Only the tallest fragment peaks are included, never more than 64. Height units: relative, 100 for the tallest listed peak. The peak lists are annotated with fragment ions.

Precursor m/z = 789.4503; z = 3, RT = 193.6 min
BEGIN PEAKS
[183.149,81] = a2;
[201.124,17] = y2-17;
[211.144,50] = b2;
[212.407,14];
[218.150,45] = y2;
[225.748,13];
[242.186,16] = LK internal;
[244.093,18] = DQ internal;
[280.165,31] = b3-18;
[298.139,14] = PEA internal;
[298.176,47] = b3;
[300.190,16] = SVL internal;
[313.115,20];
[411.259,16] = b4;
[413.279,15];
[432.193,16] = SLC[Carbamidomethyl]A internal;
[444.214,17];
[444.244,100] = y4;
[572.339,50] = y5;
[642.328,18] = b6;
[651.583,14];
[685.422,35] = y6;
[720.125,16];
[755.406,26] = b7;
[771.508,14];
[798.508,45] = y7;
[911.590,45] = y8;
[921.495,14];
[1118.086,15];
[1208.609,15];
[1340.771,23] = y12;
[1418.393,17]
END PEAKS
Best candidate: PLSLC[Carbamidomethyl]ALTAVDQSVLLLKPEAK
Confidence: 0.99
Modified residues: carbamidomethylation on C5
Chemical formula: C106H184N26O32S
Calculated monoisotopic mass: 2365.3291 Da
Bonds covered: 12 of 21
Precursor neutral mass: 2365.329 Da

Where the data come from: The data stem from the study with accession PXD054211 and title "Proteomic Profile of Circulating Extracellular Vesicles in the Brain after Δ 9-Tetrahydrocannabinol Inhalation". Sampled organism(s): Rattus norvegicus. Conditions of this sample: strain: Wistar; material: cerebrospinal fluid extracellular vesicles; extract: size-exclusion EV isolation, RIPA lysis, tryptic digest. Protein cleavage by trypsin. The mass spectrometer used for acquisition was Q Exactive HF-X.